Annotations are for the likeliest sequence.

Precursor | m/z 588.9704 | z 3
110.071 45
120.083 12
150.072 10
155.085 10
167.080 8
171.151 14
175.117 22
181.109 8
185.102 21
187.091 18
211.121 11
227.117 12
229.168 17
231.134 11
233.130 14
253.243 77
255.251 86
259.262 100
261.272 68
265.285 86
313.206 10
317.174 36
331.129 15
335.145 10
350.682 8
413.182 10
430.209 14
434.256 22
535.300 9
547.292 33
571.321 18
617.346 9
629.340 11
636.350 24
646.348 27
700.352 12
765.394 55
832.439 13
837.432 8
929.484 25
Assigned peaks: 175.117: y1+; 547.292: y5+; 646.348: y6+; 832.439: y7+; 929.484: y8+; 535.300: b2+; 636.350: b3+; 765.394: b4+; 430.209: y4-H2O+
Peptide matches:
1. (+304.21)-TETEAPWVVEGSR: 0.99
Chemical formula: C71[13C]7H122N18[15N]2O26; Mass error: -6.8 ppm; Intensity explained: 22%; Backbone bonds with an ion: 8 of 12; Measured neutral mass: 1763.889 Da; Order taken from the database: T1-E2, V9-S12

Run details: The material is from Cricetulus griseus. Experimental condition: run type: fraction series; strain: CHO-K1 GS; material: cells; extract: tryptic peptides, high pH reversed-phase fraction; fraction: fraction 1. The peptides result from digestion with trypsin. Instrument = timsTOF Pro.